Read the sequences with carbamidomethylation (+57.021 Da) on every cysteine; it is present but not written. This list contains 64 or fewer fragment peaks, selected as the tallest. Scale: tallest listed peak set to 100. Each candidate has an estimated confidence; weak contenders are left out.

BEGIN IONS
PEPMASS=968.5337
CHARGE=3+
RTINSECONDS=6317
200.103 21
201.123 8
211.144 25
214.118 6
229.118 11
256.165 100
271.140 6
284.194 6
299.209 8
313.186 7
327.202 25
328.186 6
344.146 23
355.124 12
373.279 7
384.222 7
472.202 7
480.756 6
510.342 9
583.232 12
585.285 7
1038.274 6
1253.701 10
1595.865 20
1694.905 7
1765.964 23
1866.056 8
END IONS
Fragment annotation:
- int(AQ), 200.103
- int(DL-CO), 201.123
- int(VN), 214.118
- int(DL), 229.118
- b3, 256.165
- int(IVA), 284.194
- int(LAQ), 313.186
- b4, 327.202
- int(DIV), 328.186
- int(DLD), 344.146
- y3, 373.279
- int(ALAQ), 384.222
- y4, 510.342
- y11, 1253.701
- y14, 1595.865
- y15, 1694.905
- y16, 1765.964
Ranking:
- AALAQGADLDIVAVNDLTDNKTLAHLLK (0.90)
Precursor error: +1.0 ppm
Bond coverage: 8 of 27
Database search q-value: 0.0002
Precursor neutral mass: 2902.579 Da

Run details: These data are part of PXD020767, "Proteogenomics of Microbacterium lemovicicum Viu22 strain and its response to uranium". Sample: Microbacterium sp. LEw-1055. Conditions of this sample: strain: Viu22. Protein digestion was performed with trypsin. What were the spectra measured on? Q Exactive HF.